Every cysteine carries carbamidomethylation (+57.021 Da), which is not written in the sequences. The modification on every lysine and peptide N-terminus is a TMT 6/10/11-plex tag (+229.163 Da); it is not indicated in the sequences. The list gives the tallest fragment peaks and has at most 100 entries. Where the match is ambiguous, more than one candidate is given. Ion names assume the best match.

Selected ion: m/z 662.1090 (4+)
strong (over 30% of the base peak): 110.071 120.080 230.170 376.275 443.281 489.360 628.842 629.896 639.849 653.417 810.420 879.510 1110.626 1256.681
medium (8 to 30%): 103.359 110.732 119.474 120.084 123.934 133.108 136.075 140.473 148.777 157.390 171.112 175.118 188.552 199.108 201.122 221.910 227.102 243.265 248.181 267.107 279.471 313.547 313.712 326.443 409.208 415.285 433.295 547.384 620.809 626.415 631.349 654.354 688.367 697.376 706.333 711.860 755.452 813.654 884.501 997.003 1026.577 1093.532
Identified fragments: {"y1 +K": 376.275, "y2 +L": 489.360, "y3 +H": 626.415, "y3++": 313.712, "y5 +EE": 884.501, "y8 +PFQ": 1256.681, "y8++": 628.842, "y9++ +H": 697.376, "y11++ +PE": 810.420, "y14++ +PEF": 997.003, "b2 +NV": 443.281, "b4 +PL": 653.417, "b6 +PE": 879.510, "b7 +F": 1026.577, "y9-H2O++": 688.367, "a2": 415.285, "PE-CO internal": 199.108, "PE internal": 227.102, "EH internal": 267.107, "immonium H": 110.071, "immonium F": 120.080, "whole tag": 230.170}
Peptide call: NVPLPEFPEHPFQEEHLK 99%
PTMs: only the fixed ones; Elemental formula: C118[13C]8H187N27[15N]2O33; Monoisotopic mass: 2644.4055 Da; Error: +0.5 ppm; Intensity explained: 60%; Cleavages seen: 10 of 17; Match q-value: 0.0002; From protein: Insulin degrading enzyme (IDE, A0ABI7XGX2); Location: 482-499; Species: Felis catus; Observed mass: 2644.407 Da; Order not shown by the fragments: N1-V2, P3-L4, P5-E6, P8-E9, P11-Q13

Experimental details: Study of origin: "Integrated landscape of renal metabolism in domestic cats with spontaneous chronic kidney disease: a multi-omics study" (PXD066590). The sample was obtained from Felis catus. Recorded for this sample: material: kidney cortex. Digestion enzyme: trypsin. The data come from Orbitrap Fusion Lumos.